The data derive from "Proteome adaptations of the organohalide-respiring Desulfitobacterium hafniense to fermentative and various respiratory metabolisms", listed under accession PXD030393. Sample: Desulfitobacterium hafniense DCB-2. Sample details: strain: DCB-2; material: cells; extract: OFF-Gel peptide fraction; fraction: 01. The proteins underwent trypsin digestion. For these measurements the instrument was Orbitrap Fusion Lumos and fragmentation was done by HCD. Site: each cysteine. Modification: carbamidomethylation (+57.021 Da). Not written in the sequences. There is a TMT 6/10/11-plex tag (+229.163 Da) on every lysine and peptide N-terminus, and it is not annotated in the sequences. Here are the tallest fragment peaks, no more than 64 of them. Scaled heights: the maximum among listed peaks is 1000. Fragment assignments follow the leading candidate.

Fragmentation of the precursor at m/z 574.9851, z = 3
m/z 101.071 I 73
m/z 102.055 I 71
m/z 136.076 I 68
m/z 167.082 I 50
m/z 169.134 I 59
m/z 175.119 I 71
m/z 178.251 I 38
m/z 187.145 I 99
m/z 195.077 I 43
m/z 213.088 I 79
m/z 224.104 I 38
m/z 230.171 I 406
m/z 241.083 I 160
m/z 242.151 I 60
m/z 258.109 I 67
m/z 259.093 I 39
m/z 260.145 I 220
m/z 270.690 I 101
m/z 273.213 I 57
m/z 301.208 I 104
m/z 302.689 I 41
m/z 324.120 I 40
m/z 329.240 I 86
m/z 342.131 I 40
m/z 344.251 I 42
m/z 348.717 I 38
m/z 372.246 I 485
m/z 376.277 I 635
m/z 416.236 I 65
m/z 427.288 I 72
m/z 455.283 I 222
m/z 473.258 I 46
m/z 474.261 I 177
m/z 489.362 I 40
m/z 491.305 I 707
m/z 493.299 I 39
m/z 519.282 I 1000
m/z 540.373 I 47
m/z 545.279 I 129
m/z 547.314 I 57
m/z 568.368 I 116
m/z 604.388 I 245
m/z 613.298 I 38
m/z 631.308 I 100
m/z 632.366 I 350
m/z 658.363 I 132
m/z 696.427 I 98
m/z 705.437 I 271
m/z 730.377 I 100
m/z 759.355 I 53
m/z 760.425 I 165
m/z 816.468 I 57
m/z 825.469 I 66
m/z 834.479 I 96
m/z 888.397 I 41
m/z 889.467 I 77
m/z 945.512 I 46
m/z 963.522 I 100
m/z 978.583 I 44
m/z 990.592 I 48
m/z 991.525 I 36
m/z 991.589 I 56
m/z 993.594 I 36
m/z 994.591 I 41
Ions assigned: 376.28 y1, 491.31 y2, 604.39 y3, 705.44 y4, 834.48 y5, 963.52 y6, 301.21 b1, 372.25 b2, 519.28 b3, 632.37 b4, 760.43 b5, 889.47 b6, 816.47 y5-H2O, 945.51 y6-H2O, 473.26 y6-H2O++, 455.28 b3-CH4SO, 568.37 b4-CH4SO, 696.43 b5-CH4SO, 825.47 b6-CH4SO, 273.21 a1, 344.25 a2, 241.08 int EE-H2O, 242.15 int IQ, 258.11 int QE, 259.09 int EE, 101.07 Q immonium, 102.06 E immonium, 230.17 tag ion
Match: AAM[Oxidation]IQEETLDK 0.99
Formula: C68[13C]8H129N15[15N]2O25S | Share of listed intensity explained: 70% | Cleavages seen: 10 of 10 | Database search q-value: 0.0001 | Residues whose order the peaks leave open: none